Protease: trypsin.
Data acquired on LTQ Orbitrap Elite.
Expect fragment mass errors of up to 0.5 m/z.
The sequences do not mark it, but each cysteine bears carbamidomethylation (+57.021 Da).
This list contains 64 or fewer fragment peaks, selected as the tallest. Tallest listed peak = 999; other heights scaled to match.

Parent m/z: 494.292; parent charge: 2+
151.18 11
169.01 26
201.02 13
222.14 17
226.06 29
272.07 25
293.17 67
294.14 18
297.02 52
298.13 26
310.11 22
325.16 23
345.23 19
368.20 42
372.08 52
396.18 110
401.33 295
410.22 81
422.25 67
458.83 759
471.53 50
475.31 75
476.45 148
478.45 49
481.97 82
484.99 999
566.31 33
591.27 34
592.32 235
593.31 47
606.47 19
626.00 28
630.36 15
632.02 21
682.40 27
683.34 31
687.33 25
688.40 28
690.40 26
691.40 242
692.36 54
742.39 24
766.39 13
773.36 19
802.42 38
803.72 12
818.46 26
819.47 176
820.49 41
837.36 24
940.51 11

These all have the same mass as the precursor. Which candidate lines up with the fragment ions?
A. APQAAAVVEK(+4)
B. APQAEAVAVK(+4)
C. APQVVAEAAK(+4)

C, namely APQVVAEAAK(+4). b and y ions that find a matching peak: 10 for A, 9 for B and 15 for C.

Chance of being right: 99%
Ions assigned: b2 169.01; y2 222.14; y3 293.17; a4 368.20; b4 396.18; y8-H2O^2+ 401.33; y8^2+ 410.22; y4 422.25; y9^2+ 458.83; y5-H2O 475.31; prec-H2O^2+ 484.99; b6 566.31; y6 592.32; y6 M+1 593.31; y7 691.40; y7 M+1 692.36; b8 766.39; y8-NH3 802.42; y8 819.47; b9 837.36